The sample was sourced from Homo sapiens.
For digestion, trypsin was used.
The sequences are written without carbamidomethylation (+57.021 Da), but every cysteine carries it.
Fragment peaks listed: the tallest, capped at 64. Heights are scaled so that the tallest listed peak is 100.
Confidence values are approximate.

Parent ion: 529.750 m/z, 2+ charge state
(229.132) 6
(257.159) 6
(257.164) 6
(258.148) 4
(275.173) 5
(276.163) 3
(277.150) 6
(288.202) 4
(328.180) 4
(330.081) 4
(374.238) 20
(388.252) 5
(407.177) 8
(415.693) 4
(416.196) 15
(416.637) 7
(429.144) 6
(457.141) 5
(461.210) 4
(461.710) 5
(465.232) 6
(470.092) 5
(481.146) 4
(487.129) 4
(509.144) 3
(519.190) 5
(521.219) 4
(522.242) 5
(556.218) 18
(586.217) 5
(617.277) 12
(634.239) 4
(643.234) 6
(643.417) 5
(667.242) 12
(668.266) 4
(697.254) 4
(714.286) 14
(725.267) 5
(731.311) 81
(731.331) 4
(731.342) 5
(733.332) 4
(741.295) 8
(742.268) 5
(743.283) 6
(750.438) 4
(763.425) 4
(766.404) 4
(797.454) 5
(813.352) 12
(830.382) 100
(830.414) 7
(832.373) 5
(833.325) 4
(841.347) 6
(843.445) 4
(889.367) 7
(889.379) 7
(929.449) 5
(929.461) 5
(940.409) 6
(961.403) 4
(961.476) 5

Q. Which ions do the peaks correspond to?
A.
y2	275.17
y3	374.24
y4	617.28
y5	731.31
y6	830.38
y6^2	415.69
y7	929.45
y7^2	465.23
b3	328.18
y2-H2O	257.16
y2-NH3	258.15
y5-NH3	714.29
y6-NH3	813.35
y6-NH3^2	407.18
b5-H2O	667.24
int. VVNY(+79.97)	556.22

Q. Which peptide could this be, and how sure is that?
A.
- EVVNY(+79.97)VQK - 99%

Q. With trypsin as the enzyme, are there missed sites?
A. None present.

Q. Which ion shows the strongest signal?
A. For m/z 830.382, the assignment is y6: the last 6 residues (VNYVQK), charge 1+.

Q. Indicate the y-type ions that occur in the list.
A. y2, y3, y4, y5, y6 and y7.